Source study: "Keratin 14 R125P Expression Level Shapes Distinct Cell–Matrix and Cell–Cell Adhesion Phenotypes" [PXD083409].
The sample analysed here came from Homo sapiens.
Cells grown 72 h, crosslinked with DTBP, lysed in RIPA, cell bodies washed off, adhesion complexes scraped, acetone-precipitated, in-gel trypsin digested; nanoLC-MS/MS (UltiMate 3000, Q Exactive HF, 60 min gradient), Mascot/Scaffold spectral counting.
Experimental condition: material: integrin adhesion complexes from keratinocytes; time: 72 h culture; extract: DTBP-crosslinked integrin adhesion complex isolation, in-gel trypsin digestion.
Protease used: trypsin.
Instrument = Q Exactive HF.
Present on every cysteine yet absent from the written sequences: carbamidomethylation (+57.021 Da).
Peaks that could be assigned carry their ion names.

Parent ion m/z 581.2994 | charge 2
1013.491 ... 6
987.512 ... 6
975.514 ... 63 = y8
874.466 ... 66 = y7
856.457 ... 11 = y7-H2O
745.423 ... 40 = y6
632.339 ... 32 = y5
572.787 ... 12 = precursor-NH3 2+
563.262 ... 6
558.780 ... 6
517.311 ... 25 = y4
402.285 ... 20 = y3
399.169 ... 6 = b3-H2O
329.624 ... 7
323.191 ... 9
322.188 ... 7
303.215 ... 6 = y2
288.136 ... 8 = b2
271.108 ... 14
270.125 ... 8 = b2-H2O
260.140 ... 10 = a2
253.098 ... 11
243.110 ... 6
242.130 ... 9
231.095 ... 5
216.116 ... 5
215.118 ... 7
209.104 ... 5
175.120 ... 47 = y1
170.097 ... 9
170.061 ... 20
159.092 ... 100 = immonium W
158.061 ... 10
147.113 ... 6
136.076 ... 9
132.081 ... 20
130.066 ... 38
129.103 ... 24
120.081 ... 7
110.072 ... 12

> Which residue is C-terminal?
The residue is arginine (R).

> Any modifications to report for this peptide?
No reportable modification.

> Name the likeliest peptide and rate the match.
#1 WTELDDVKR	firm

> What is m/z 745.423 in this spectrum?
The peak at m/z 745.423 is y6: the last 6 residues (LDDVKR), charge 1+.

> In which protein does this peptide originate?
Collagen alpha-1(XVII) chain (COL17A1, Q9UMD9), residues 155 to 163.

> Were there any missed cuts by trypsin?
It contains 1, located after K8.